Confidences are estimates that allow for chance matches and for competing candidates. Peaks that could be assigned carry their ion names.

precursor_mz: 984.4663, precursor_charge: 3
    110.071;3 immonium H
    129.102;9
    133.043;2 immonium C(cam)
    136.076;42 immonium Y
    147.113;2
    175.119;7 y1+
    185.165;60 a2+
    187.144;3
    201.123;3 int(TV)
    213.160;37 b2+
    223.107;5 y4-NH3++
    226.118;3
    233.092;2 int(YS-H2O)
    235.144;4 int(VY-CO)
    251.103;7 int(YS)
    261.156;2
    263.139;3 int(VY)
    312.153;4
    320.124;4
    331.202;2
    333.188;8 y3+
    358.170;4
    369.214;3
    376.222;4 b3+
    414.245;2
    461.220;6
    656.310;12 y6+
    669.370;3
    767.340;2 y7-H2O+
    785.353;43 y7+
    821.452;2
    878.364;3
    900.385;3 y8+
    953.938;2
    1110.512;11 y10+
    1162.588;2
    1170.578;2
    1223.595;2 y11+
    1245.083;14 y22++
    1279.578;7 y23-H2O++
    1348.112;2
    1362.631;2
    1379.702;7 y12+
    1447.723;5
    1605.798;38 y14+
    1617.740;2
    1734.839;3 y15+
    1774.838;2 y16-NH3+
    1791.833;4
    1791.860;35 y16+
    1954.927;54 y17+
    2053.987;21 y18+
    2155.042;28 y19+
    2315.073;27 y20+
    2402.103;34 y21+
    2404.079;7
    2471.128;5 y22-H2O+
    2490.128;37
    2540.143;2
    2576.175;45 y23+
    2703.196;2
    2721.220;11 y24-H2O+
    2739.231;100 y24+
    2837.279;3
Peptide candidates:
  LVYSSSC(+57.02)TVYGEPERLPIDEGHETGR, 0.99
Modifications: carbamidomethylation on C7
Molecular formula: C126H195N35O45S
Theoretical neutral mass: 2950.3767 Da
Taxon: Spodoptera frugiperda
Precursor neutral mass: 2950.377 Da
Order not shown by the fragments: L1-V2, P13-E14, P17-I18, G21-E23, T24-G25

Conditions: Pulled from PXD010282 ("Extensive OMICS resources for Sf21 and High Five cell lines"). The study covers Spodoptera frugiperda and Trichoplusia ni. Recorded for this sample: strain: Sf21; material: cells; extract: tryptic peptides, high pH reversed-phase prefractionated; method: MaxQuant Andromeda peak list, HCD FTMS. Digestion enzyme: trypsin. Note that fragments of known charge are reported as if singly charged.